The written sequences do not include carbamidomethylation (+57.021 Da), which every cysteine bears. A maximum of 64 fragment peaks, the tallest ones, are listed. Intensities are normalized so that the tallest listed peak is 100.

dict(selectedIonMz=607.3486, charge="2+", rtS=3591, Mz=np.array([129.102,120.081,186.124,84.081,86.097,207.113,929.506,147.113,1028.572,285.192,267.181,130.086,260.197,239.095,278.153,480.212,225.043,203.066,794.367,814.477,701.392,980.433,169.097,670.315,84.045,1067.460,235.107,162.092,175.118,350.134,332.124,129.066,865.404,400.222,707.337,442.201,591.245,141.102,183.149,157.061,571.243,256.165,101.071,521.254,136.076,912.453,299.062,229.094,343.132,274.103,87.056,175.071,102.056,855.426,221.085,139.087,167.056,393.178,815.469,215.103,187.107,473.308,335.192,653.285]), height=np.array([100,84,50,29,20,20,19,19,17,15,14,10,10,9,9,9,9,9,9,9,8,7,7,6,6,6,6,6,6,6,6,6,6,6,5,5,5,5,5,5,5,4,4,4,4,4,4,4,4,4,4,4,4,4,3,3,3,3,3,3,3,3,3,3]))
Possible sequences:
- GKVDINNNVLK	99%
Precursor mass error: +0.0 ppm
Intensity explained: 51%
Bond coverage: 8 of 10
Protein match: Glycine cleavage system P protein (LOC100819714, I1M923)
Residues: 979-989
Protein's organism: Glycine max
Ions assigned:
  84.081 imm(K-NH3)
  86.097 imm(L/I)
  87.056 imm(N)
  129.102 y1-H2O
  130.086 y1-NH3
  147.113 y1
  169.097 b2-NH3
  186.124 b2
  260.197 y2
  267.181 b3-H2O
  285.192 b3
  400.222 b4
  473.308 y4
  701.392 y6
  814.477 y7
  855.426 b8
  929.506 y8
  1028.572 y9
Probable co-eluting peptide: FSDASVQSDMK, charge 2, m/z 607.77; its peaks: b2 235.107, y2 278.153, b3 350.134, y3 393.178, y4 480.212, y6 707.337, y7 794.367, y8 865.404, y9 980.433, y10 1067.460

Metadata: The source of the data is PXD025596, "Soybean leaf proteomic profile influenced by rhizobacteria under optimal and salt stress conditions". The sample is from Glycine max. Sample conditions: material: leaf; setting: growth chamber, vermiculite; time: 28 days after planting. Cleaved with trypsin. What were the spectra measured on? Q Exactive HF.